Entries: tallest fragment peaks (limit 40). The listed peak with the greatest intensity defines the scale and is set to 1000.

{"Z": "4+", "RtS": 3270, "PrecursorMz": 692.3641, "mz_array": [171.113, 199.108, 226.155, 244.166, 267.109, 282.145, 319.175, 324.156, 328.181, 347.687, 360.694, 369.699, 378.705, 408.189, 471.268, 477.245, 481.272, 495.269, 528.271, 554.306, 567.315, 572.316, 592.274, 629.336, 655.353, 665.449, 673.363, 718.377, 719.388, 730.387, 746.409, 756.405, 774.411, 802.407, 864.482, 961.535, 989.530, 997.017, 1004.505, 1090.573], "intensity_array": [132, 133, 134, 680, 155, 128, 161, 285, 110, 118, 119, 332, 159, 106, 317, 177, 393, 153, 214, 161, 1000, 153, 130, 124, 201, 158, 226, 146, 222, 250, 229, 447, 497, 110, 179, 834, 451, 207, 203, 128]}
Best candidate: RKADTTTPT[+27.9949]TIDPIHEPPSLPPEPK (0.20); RKADTTTPTT[+27.9949]IDPIHEPPSLPPEPK (0.20)
The fragments leave the site open.
Precursor neutral mass: 2765.427 Da
Peak labels (best match):
  244.166 y2 +PK
  567.315 y5 +PPE
  864.482 y8 +PSL
  961.535 y9 +P
  481.272 y9++
  1090.573 y10 +E
  719.388 y13++ +PIH
  997.017 y18++
  471.268 b4
  572.316 b5 +T
  673.363 b6 +T
  774.411 b7 +T
  226.155 y2-H2O
  554.306 b5-H2O
  655.353 b6-H2O
  328.181 b6-H2O++
  756.405 b7-H2O
  378.705 b7-H2O++
  171.113 int. TP-CO
  199.108 int. TP
  267.109 int. HE
  282.145 int. PPS
  324.156 int. EPP
  477.245 int. PIHE

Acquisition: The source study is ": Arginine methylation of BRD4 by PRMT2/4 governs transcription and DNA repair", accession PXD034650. The biological source of the sample is Homo sapiens. Experimental condition: strain: HEK293T; material: Myc-BRD4 immunoprecipitate gel band; genotype: overexpression of Myc-BRD4. Proteins were subjected to digestion with trypsin. Fragmentation by HCD; spectra measured on Orbitrap Fusion Lumos.